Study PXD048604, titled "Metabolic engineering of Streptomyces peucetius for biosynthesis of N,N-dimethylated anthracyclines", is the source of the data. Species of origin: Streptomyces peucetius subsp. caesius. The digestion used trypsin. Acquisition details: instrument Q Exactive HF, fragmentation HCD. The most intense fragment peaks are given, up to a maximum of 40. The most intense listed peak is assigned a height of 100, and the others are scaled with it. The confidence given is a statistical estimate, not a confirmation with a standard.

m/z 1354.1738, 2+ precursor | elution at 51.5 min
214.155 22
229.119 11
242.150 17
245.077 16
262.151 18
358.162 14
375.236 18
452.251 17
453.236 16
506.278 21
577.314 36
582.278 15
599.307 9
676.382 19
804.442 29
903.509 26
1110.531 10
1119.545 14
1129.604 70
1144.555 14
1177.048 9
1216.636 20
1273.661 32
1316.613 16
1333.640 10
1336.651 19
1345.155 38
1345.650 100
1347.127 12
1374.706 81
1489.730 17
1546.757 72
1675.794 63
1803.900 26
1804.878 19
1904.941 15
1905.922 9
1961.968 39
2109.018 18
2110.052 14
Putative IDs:
1. QIIDEFGTKEGDTGSPEVQVAMLSR [0.99]
PTMs: none
Chemical formula: C115H187N31O42S
Precursor error: +5.9 ppm
Cleavages seen: 21 of 24
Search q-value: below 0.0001
Protein's organism: Streptomyces peucetius
Stretches of unproven order: Q1-I2, K9-E10, S24-R25
Peak annotations:
214.155 22 a2
229.119 11 int(ID)
242.150 17 b2
245.077 16 int(DE)
262.151 18 y2
358.162 14 int(IDE)
375.236 18 y3
452.251 17 b4-H2O
453.236 16 b4-NH3
506.278 21 y4
577.314 36 y5
582.278 15 b5-NH3
599.307 9 b5
676.382 19 y6
804.442 29 y7
903.509 26 y8
1110.531 10 y21-H2O(2+)
1119.545 14 y21(2+)
1129.604 70 y10
1144.555 14 b10-NH3
1177.048 9 y22(2+)
1216.636 20 y11
1273.661 32 y12
1316.613 16 b12-NH3
1333.640 10 b12
1336.651 19 ?
1345.155 38 precursor-H2O(2+)
1345.650 100 precursor-NH3(2+)
1347.127 12 ?
1374.706 81 y13
1489.730 17 y14
1546.757 72 y15
1675.794 63 b16
1803.900 26 y17
1804.878 19 ?
1904.941 15 y18
1905.922 9 ?
1961.968 39 y19
2109.018 18 y20
2110.052 14 ?